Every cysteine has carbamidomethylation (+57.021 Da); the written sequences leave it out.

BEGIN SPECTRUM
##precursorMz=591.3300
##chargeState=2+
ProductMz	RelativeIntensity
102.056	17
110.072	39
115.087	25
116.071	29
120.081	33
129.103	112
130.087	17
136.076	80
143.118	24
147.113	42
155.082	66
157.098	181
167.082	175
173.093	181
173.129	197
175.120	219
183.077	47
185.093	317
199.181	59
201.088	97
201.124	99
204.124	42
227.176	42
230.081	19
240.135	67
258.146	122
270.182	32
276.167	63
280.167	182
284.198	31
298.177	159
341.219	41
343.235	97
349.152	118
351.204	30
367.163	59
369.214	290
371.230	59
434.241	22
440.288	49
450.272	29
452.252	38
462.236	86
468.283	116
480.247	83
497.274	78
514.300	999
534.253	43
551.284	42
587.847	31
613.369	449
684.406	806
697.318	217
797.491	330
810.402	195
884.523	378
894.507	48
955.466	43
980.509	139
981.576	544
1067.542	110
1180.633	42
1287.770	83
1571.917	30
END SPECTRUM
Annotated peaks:
- y1 +R, 175.120
- y4 +PLE, 514.300
- y5 +V, 613.369
- y6 +A, 684.406
- y7 +L, 797.491
- y8 +S, 884.523
- y9 +P, 981.576
- b2 +EA, 201.088
- y4-17, 497.274
- b2-18, 183.077
- b4-18, 367.163
- b5-18, 480.247
- b6-18, 551.284
- a1, 102.056
- a2, 173.093
- internal PS-28, 157.098
- internal PS-18, 167.082
- internal SL-28, 173.129
- internal PS, 185.093
- internal SL, 201.124
- internal PSL-18, 280.167
- internal LAV, 284.198
- internal PSL, 298.177
- internal APSL, 369.214
- internal SLAV, 371.230
- internal PSLAV, 468.283
ID: EAPSLAVPLER (high)
Theoretical neutral mass: 1180.6452 Da
Matched intensity: 72%
Observed mass: 1180.645 Da

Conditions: The sample originates from Mus musculus. Protease: trypsin. The mass spectrometer was Q Exactive HF. Where isotope peaks gave a fragment's charge, it was converted to its singly charged m/z.